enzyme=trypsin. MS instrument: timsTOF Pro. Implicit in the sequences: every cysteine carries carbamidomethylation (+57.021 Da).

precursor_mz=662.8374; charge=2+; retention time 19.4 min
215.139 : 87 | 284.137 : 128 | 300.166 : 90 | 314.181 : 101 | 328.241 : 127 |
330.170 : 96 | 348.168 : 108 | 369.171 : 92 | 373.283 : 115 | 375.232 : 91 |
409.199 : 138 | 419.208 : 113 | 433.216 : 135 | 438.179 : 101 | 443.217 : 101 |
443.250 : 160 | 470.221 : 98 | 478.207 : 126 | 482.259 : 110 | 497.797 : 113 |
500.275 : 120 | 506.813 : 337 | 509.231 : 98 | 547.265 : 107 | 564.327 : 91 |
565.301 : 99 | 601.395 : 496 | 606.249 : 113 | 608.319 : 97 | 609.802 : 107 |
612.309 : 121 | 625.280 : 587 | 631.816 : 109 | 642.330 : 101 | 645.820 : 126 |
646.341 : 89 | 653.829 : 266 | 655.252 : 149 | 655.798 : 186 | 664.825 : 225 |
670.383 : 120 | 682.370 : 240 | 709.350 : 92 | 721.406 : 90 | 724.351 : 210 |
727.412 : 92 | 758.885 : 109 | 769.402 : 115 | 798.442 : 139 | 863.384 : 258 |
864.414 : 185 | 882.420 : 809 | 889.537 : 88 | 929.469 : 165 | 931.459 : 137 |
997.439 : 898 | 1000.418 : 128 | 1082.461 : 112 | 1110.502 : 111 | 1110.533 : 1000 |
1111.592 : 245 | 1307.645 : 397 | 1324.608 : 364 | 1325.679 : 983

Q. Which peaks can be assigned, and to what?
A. 478.21: y4, 625.28: y5, 724.35: y6, 882.42: y8, 997.44: y9, 1110.53: y10, 612.31: y11²⁺, 215.14: b2, 443.25: b4, 500.28: b5, 864.41: y8-H2O, 547.27: y10-NH3²⁺, 482.26: b5-H2O, 682.37: b7-H2O, 653.83: prec-H2O²⁺

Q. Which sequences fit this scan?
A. TLLDGTVFDDTK, 0.90

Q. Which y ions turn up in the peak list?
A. y4, y5, y6, y8, y9, y10 and y11.

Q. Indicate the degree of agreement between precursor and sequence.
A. Since the calculated m/z is 662.8352, the error works out to +3.3 ppm.

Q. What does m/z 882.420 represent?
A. You are looking at y8 at m/z 882.420, which corresponds to the last 8 residues (GTVFDDTK), charge 1+.

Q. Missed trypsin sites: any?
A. No.